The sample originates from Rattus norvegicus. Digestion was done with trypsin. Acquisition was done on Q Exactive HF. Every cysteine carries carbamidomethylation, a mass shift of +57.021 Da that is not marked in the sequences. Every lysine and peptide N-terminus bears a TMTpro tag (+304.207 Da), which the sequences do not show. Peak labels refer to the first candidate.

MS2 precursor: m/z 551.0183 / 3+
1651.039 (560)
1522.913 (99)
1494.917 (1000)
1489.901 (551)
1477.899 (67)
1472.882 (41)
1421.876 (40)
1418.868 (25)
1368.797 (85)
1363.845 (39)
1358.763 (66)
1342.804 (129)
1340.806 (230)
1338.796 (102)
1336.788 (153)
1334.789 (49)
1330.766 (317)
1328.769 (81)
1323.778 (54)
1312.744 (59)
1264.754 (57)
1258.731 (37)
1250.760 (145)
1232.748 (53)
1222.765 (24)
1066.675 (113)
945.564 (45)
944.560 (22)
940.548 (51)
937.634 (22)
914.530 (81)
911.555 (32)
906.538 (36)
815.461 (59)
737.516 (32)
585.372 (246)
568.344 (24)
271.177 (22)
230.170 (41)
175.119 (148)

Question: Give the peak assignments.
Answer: y1 +R (175.119); y5 (585.372); y7 +TE (815.461); y8 +V (914.530); b1 +K (737.516); b3 +VT (937.634); b4 +E (1066.675); b6 +PS (1250.760); b7 +I (1363.845); y2-NH3 (271.177); y5-NH3 (568.344); b6-H2O (1232.748); a6 (1222.765); parent (1651.039)

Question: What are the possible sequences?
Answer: KVTEPSILR
Posterior probability: 0.99